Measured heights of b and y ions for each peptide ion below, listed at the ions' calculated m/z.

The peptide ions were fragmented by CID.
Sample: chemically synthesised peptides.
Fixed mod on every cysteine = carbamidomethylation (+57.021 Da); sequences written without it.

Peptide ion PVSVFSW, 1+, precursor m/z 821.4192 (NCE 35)
284.160	16	b3
292.129	13	y2
383.229	40	b4
439.198	24	y3
530.297	100	b5
538.266	10	y4
617.329	90	b6
625.298	22	y5
724.366	3	y6

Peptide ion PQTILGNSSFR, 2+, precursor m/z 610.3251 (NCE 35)
226.119	30	b2
322.187	3	y2
327.166	23	b3
390.704	1	y7++
409.219	7	y3
440.250	18	b4
447.246	2	y8++
496.251	13	y4
497.769	5	y9++
553.334	37	b5
561.799	5	y10++
667.316	95	y6
724.399	2	b7
780.400	82	y7
811.431	2	b8
893.484	33	y8
994.532	100	y9
1045.531	1	b10
1122.590	3	y10

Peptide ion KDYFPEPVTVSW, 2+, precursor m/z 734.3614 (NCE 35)
244.129	3	b2
292.129	55	y2
391.198	6	y3
407.193	5	b3
488.742	2	b8++
492.245	15	y4
539.266	4	b9++
554.261	57	b4
588.800	6	b10++
591.314	2	y5
632.316	63	b11++
651.314	5	b5
688.366	44	y6
780.356	45	b6
817.409	7	y7
877.409	2	b7
914.462	55	y8
976.477	38	b8
1061.530	9	y9
1077.525	17	b9
1176.594	100	b10
1224.594	1	y10
1263.626	41	b11

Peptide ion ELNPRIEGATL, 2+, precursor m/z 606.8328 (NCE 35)
233.150	14	y2
243.134	3	b2
357.177	6	b3
428.748	3	y8++
485.769	8	y9++
490.251	6	y5
541.285	100	b10++
542.311	11	y10++
852.457	8	b7
856.489	19	y8
970.532	11	y9
980.516	17	b9